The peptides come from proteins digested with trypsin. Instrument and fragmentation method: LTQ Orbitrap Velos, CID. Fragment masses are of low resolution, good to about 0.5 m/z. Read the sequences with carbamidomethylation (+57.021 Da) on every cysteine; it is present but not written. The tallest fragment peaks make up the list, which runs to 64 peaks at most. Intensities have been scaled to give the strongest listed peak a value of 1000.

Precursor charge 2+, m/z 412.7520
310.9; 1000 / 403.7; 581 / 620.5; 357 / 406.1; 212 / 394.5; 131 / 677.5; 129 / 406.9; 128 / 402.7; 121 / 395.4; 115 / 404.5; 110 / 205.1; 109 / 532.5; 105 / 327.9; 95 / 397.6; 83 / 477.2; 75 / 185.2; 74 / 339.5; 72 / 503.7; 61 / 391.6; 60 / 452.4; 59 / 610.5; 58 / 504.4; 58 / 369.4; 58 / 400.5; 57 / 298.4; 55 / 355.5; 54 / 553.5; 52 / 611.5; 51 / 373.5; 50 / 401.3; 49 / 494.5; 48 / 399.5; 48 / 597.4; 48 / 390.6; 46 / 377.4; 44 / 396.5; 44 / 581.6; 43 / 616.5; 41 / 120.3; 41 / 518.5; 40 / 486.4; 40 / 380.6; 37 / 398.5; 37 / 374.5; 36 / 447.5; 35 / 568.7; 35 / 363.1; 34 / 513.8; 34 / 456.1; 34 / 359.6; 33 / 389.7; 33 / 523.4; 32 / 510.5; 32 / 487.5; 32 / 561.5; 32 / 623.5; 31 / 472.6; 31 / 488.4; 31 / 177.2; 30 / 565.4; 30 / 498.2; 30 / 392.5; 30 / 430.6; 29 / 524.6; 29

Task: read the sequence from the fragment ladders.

The 2+ precursor at m/z 412.7520 corresponds to a neutral mass of 823.489 Da.

y series read C-terminus first; origin at water plus a proton (19.018):
y? 452.4: +433.4 = a gap (residues unknown)
y? 523.4: +71.0 = A
y? 620.5: +97.1 = P
y? 677.5: +57.0 = G
Gap from the last y ion to MH+: 147.0 = F

b ladder, starting at 1.007 for a proton, read from the N-terminus:
b2 205.1: +204.1 = possibly F + G, or G + M(+15.99) (order not shown)
b? 486.4: +281.3 = a gap (residues unknown)
From the end of the b ladder to the whole peptide (MH+, less water): 320.1 = a gap consistent with C(+57.02) + C(+57.02)

The complement of y 452.4 lies 113.3 from b 486.4: L/I

These steps get as far as FGPAL{320.1}, leaving the gaps open. L stands for leucine or isoleucine, which have the same mass.

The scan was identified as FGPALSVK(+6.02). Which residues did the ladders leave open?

SVK(+6.02) accounts for the 320.1 gap (calc. 320.216).
The peptide's calculated mass is 823.490 Da.

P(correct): 95%
Peak labels:
452.4 → y4
523.4 → y5
620.5 → y6
310.9 → y6^2
677.5 → y7
205.1 → b2
486.4 → b5
177.2 → a2
403.7 → precursor-18^2